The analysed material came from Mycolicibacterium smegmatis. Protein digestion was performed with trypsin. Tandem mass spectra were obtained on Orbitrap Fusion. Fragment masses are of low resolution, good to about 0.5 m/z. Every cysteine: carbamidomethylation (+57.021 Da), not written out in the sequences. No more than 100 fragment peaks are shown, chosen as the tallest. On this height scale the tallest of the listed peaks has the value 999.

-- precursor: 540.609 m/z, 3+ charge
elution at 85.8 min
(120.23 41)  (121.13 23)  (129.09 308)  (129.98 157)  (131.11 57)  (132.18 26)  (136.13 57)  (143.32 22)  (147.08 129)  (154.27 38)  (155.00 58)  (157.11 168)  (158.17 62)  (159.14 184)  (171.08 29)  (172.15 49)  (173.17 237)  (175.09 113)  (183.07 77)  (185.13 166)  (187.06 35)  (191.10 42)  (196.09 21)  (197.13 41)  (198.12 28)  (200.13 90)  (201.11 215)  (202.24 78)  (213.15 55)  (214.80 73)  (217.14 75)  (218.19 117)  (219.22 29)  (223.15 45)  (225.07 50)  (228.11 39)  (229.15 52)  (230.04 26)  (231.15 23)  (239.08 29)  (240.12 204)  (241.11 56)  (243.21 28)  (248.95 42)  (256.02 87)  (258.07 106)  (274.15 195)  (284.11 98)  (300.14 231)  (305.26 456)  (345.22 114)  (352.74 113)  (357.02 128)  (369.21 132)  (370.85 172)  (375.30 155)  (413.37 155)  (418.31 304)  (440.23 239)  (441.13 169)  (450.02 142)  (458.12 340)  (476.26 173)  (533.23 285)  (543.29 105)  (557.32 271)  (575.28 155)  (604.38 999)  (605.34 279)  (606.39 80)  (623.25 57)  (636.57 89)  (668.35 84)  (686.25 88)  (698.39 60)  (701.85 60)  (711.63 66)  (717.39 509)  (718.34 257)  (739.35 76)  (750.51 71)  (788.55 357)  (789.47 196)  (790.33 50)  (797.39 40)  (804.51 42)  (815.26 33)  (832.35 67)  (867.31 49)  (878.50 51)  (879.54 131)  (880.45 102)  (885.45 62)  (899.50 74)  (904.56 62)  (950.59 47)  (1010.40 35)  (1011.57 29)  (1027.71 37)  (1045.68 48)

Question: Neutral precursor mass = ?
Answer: The neutral mass is 1618.805 Da, from (m/z − 1.00728) × 3.

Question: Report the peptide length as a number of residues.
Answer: It contains 16 residues.

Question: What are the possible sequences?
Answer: TGDTTVEQAIADLSAK
Reliability: very strong, 99%

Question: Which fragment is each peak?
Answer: 129.09 -> y1-18; 147.08 -> y1; 159.14 -> b2; 200.13 -> y2-18; 218.19 -> y2; 274.15 -> b3; 305.26 -> y3; 375.30 -> b4; 418.31 -> y4; 476.26 -> b5; 533.23 -> y5; 557.32 -> b6-18; 575.28 -> b6; 604.38 -> y6; 605.34 -> y6 M+1; 686.25 -> b7-18; 701.85 -> b14^2; 717.39 -> y7; 718.34 -> y7 M+1; 788.55 -> y8; 789.47 -> y8 M+1; 832.35 -> b8; 885.45 -> b9-18; 1045.68 -> y10

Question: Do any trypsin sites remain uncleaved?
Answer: No missed cleavages.

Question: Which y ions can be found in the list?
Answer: y1, y2, y3, y4, y5, y6, y7, y8 and y10.

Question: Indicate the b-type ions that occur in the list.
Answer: b2, b3, b4, b5, b6, b8 and b14.